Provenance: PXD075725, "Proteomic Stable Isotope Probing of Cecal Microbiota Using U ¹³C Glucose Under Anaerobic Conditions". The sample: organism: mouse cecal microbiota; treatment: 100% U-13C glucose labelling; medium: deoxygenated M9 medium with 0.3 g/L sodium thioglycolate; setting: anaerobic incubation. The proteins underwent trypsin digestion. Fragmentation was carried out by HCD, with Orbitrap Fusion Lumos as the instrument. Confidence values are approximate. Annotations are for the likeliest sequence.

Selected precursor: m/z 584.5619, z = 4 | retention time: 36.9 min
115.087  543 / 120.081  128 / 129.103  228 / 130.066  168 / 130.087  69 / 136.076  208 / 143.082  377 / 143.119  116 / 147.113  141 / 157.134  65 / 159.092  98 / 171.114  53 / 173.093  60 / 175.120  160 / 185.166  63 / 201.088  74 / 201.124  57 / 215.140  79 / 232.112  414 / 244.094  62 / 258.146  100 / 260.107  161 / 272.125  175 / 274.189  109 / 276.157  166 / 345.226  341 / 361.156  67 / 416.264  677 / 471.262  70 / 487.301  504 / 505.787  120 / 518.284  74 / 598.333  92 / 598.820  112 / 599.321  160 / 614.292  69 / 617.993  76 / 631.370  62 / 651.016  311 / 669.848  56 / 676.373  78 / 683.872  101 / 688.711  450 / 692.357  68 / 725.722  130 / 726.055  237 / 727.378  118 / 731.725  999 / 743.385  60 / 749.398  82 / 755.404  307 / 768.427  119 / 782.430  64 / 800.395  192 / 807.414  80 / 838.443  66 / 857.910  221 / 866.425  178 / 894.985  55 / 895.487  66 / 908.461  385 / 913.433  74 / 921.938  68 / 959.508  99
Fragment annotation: y1 +K 147.113, y2 +E 276.157, y4 +LE 518.284, y5 +I 631.370, y6 +H 768.427, y8++ +NK 505.787, y10++ +AD 598.820, y12++ +GL 683.872, y16+++ 617.993, y17+++ +V 651.016, y18+++ +I 688.711, y19+++ +E 731.725, y20+++ +A 755.404, b2 +AA 143.082, b3 +E 272.125, y1-H2O 129.103, y1-NH3 130.087, y2-H2O 258.146, a2 115.087, GL-CO internal 143.119, GL internal 171.114, AE-CO internal 173.093, AE internal 201.088, y10++ isotope 599.321
Leading candidate: AAEIVRAEEGLADNKHILEEK (prob. 0.99)
Modified residues: none
Theoretical neutral mass: 2334.2179 Da
Observed mass: 2334.218 Da
Residues the ladder does not order: R6-E9, G10-L11, A12-D13, N14-K15, L18-E19
Likely also present: AGVDRDIKVQDWTDDQAAAVR (4+, m/z 583.04): y1 175.120, y2 274.189, y3 345.226, y4 416.264, y5 487.301, b6 614.292, b7 727.378